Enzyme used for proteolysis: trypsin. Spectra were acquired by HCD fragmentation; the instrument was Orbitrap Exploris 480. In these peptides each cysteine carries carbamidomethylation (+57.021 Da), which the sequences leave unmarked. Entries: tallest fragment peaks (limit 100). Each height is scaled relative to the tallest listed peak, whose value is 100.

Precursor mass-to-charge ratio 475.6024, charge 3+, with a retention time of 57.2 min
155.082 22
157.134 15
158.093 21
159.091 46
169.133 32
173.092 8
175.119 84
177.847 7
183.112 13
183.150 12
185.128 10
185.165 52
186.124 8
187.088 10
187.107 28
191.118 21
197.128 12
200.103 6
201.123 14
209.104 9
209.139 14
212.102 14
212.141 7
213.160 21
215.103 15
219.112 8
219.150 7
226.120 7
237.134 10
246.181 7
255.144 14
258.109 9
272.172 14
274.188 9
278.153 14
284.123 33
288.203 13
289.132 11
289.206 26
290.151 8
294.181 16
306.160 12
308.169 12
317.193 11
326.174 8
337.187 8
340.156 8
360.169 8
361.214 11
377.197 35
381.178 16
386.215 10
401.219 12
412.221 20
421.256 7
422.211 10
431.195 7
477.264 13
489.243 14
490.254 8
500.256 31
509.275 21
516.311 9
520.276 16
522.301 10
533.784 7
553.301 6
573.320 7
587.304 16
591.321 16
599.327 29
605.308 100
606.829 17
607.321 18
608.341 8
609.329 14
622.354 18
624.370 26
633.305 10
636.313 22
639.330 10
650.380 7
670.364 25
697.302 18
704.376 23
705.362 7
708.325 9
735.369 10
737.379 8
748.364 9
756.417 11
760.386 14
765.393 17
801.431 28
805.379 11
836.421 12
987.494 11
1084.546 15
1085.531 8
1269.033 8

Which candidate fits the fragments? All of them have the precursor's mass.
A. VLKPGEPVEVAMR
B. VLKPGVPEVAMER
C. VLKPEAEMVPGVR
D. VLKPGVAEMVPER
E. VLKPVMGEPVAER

A fits best. A count of matched b and y ions gives 13 for A, 6 for B, 6 for C, 6 for D and 5 for E.

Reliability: 0.99
Assignments:
mz,ion
175.12,y1
306.16,y2
377.20,y3
605.31,y5
704.38,y6
801.43,y7
401.22,y7++
987.49,y9
1084.55,y10
606.83,y11++
213.16,b2
624.37,b6
361.21,b7++
158.09,y1-NH3
289.13,y2-NH3
360.17,y3-NH3
185.17,a2
284.12,int PGE
381.18,int PGEP
412.22,int KPGE
431.20,int EVAM